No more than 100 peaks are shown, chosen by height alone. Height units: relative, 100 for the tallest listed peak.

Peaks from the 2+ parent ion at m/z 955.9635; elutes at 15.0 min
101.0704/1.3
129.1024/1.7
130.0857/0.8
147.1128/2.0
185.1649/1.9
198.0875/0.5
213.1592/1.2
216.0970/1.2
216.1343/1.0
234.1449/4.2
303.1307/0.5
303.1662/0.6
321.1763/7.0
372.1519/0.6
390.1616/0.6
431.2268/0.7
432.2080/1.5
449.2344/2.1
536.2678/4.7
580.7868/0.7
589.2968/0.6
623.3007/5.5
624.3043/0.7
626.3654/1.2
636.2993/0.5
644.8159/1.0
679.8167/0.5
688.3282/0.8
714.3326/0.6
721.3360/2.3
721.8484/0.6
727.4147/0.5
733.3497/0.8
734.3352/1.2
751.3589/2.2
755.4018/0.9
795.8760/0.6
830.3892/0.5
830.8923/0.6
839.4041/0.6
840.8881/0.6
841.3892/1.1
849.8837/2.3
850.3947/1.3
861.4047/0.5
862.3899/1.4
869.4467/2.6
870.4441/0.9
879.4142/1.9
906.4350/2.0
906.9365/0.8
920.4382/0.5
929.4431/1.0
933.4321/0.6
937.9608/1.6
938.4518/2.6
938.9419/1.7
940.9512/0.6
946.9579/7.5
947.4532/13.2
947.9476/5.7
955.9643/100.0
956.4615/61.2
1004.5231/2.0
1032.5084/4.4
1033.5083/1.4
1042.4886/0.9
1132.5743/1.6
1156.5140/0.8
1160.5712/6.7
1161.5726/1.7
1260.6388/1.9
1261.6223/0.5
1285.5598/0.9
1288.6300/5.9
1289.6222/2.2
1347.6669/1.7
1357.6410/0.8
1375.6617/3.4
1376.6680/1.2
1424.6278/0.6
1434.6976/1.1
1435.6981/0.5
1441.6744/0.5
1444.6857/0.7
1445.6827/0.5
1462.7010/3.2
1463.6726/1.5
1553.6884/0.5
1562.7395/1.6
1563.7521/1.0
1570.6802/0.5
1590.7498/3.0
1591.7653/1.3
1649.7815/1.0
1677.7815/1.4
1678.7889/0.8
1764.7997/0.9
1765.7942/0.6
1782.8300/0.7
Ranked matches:
- VLQERENYQQSSQSSK (confident, 99%)
Mods: none
Molecular formula: C78H127N25O31
Error: -0.3 ppm
Matched intensity: 94%
Bond coverage: 14 of 15
Matched peaks:
ion	m/z
y(1)	147.1128
y(2)	234.1449
y(3)	321.1763
y(4)	449.2344
y(5)	536.2678
y(6)	623.3007
y(7)	751.3589
y(8)	879.4142
y(9)	1042.4886
y(10)	1156.5140
y(11)	1285.5598
y(12)	1441.6744
y(12)^2	721.3360
y(14)^2	849.8837
y(15)^2	906.4350
b(2)	213.1592
b(5)	626.3654
b(6)	755.4018
b(7)	869.4467
b(8)	1032.5084
b(9)	1160.5712
b(9)^2	580.7868
b(10)	1288.6300
b(10)^2	644.8159
b(11)	1375.6617
b(11)^2	688.3282
b(12)	1462.7010
b(13)	1590.7498
b(13)^2	795.8760
b(14)	1677.7815
b(14)^2	839.4041
b(15)	1764.7997
y(1)-H2O	129.1024
y(1)-NH3	130.0857
y(2)-H2O	216.1343
y(3)-H2O	303.1662
y(4)-H2O	431.2268
y(4)-NH3	432.2080
y(7)-H2O	733.3497
y(7)-NH3	734.3352
y(8)-H2O	861.4047
y(8)-NH3	862.3899
y(12)-NH3	1424.6278
y(13)-NH3	1553.6884
y(14)-H2O^2	840.8881
b(10)-NH3^2	636.2993
b(11)-H2O	1357.6410
b(11)-NH3^2	679.8167
b(12)-H2O	1444.6857
b(14)-H2O^2	830.3892
b(14)-NH3^2	830.8923
a(2)	185.1649
a(9)	1132.5743
a(10)	1260.6388
a(11)	1347.6669
a(12)	1434.6976
a(14)	1649.7815
prec-H2O^2	946.9579
prec-NH3^2	947.4532
prec^2	955.9643
QS-H2O internal	198.0875
QS internal	216.0970
QSS internal	303.1307
SSQS internal	390.1616
Imm-Q	101.0704
y(6) 13C	624.3043
y(14)-H2O^2 13C	841.3892
b(7) 13C	870.4441
y(15)^2 13C	906.9365
prec-NH3^2 13C	947.9476
prec^2 13C	956.4615
b(8) 13C	1033.5083
b(9) 13C	1161.5726
b(10) 13C	1289.6222
b(11) 13C	1376.6680
a(12) 13C	1435.6981
b(12)-H2O 13C	1445.6827
b(13) 13C	1591.7653
b(14) 13C	1678.7889
b(15) 13C	1765.7942

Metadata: Sample details: run type: standard. Peptide fragmentation: HCD. These are synthetic peptides, not a digest.